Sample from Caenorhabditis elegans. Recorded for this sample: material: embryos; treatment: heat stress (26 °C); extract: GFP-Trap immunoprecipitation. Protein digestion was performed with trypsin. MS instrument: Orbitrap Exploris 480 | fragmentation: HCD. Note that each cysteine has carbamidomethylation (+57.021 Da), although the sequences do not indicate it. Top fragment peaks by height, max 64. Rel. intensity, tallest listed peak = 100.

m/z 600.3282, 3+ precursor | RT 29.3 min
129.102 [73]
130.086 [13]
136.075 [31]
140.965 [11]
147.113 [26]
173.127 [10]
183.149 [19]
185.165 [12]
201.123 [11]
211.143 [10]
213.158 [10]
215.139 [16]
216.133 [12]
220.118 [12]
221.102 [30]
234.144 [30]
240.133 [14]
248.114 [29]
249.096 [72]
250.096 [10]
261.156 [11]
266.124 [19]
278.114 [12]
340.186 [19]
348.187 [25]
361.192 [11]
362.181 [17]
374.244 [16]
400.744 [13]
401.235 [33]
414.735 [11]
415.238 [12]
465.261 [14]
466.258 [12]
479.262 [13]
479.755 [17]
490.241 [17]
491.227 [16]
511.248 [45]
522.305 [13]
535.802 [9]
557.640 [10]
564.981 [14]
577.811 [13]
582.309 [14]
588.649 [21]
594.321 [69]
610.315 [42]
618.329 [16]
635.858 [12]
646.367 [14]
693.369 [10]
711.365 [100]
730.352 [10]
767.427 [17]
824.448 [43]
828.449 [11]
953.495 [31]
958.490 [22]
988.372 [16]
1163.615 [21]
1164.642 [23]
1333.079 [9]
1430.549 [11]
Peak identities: 147.113: y1+ +K, 234.144: y2+ +S, 348.187: y3+ +N, 511.248: y4+ +Y, 610.315: y5+ +V, 711.365: y6+ +T, 824.448: y7+ +I, 953.495: y8+ +E, 1163.615: y10+ +PL, 582.309: y10++, 646.367: y11++ +K, 767.427: y13++ +IE, 557.640: y14+++ +H, 266.124: b2+ +QH, 129.102: y1-H2O+, 130.086: y1-NH3+, 216.133: y2-H2O+, 248.114: b2-H2O+, 249.096: b2-NH3+, 361.192: b3-H2O+, 362.181: b3-NH3+, 490.241: b4-H2O+, 491.227: b4-NH3+, 618.329: b5-H2O+, 414.735: b7-H2O++, 415.238: b7-NH3++, 958.490: b8-NH3+, 479.262: b8-H2O++, 479.755: b8-NH3++, 535.802: b9-H2O++, 635.858: b11-H2O++, 594.321: precursor-H2O+++, 173.127: int. TV-CO, 183.149: int. PL-CO, 201.123: int. TV, 211.143: int. PL, 215.139: int. IT, 278.114: int. YN, 340.186: int. PLE, 136.075: imm(Y)
Top hit: QHIEKPLEITVYNSK - 99%
Modifications: none | Elemental formula: C81H131N21O25 | Theoretical neutral mass: 1797.9625 Da | Error: +0.2 ppm | Backbone bonds with an ion: 12 of 14 | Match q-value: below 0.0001 | Protein: PDZ GRASP-type domain-containing protein (CELE_Y42H9AR.1, Q9N3Y1) | Residues: 61-75 | Protein's organism: Caenorhabditis elegans | Residues whose order the peaks leave open: I3-E4, P6-L7